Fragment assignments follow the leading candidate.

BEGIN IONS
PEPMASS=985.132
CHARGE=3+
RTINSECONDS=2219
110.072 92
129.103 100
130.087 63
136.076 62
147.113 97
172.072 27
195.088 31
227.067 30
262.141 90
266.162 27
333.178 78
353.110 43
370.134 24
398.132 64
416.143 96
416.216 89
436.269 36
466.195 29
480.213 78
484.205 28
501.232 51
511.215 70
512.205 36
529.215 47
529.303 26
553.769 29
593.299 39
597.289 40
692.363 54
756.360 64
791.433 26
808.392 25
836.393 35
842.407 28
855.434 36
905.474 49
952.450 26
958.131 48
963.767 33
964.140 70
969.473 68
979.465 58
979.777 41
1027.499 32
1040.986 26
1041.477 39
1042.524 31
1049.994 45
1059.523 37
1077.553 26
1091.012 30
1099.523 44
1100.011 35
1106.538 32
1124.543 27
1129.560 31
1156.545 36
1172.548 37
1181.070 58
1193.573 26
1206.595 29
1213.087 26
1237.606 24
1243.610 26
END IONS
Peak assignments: 110.072 imm(H); 129.103 y1-H2O; 130.087 y1-NH3; 136.076 imm(Y); 147.113 y1; 172.072 int GN; 195.088 int GH; 227.067 b2-H2O; 262.141 y2; 266.162 int HK; 333.178 y3; 398.132 b4-H2O; 416.143 b4; 416.216 y4-CH4SO; 436.269 int LGHK; 480.213 y4; 511.215 b5-H2O; 512.205 b5-NH3; 529.303 y5-CH4SO; 553.769 y9++; 593.299 y5; 597.289 y10++; 692.363 y6-CH4SO; 756.360 y6; 791.433 y7-CH4SO; 808.392 a8; 836.393 b8; 855.434 y7; 905.474 y8-CH4SO; 952.450 y8-NH3; 969.473 y8; 979.465 p-NH3+++; 1040.986 b18-H2O++; 1041.477 b18-NH3++; 1049.994 b18++; 1091.012 b19-NH3++; 1099.523 b19++; 1106.538 y9; 1124.543 y19-CH4SO++; 1129.560 y10-CH4SO; 1156.545 y19++; 1172.548 b20-NH3++; 1181.070 b20++; 1193.573 y10; 1213.087 y20++; 1237.606 b21++; 1243.610 y11-CH4SO
Best candidate: EDGNILGHKLEYNYNSHNVYIM[+15.9949]ADK
How sure: 99%
Mods: oxidation on M22 | Chemical formula: C129H193N35O43S | Monoisotopic mass: 2952.3712 Da | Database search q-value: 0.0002 | Protein match: Green fluorescent protein (GFP, P42212) | Protein positions: 132-156 | Species: Aequorea victoria | Order not fixed by the main ion series: E1-N4, G7-H8, K9-N15

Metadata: Sample species: Triticum aestivum. The proteins had been digested by trypsin. Fragmentation was carried out by HCD.